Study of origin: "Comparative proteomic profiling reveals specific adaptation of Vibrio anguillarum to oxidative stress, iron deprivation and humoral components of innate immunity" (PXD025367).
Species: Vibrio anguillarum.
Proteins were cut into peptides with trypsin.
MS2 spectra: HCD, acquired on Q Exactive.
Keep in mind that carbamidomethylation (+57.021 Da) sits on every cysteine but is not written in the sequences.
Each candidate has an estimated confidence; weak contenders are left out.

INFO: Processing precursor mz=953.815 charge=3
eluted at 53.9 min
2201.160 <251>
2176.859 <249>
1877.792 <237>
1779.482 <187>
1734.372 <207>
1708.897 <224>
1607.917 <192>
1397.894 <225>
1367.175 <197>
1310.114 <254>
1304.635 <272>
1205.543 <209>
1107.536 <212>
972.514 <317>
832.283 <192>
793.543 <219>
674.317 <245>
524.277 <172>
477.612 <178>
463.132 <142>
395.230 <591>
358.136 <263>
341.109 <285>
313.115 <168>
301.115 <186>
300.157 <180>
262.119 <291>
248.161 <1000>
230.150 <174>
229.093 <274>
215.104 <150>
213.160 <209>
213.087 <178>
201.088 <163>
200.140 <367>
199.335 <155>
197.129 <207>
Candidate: KAPDFTAAAVLGNGEIVDSFNFAEFTK (very likely, 90%)
Molecular formula: C131H195N31O41; Matched intensity: 43%; Cleavages seen: 7 of 26; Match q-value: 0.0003; From protein: Thioredoxin peroxidase (DYL72_11195, A0A191W1Y9); Organism: Vibrio anguillarum
Assigned peaks:
m/z 248.161: y2
m/z 395.230: y3
m/z 524.277: y4
m/z 1205.543: y10
m/z 1304.635: y11
m/z 200.140: b2
m/z 972.514: b10
m/z 230.150: y2-18
m/z 229.093: internal GNG
m/z 300.157: internal GEI
m/z 301.115: internal NGE
m/z 358.136: internal GNGE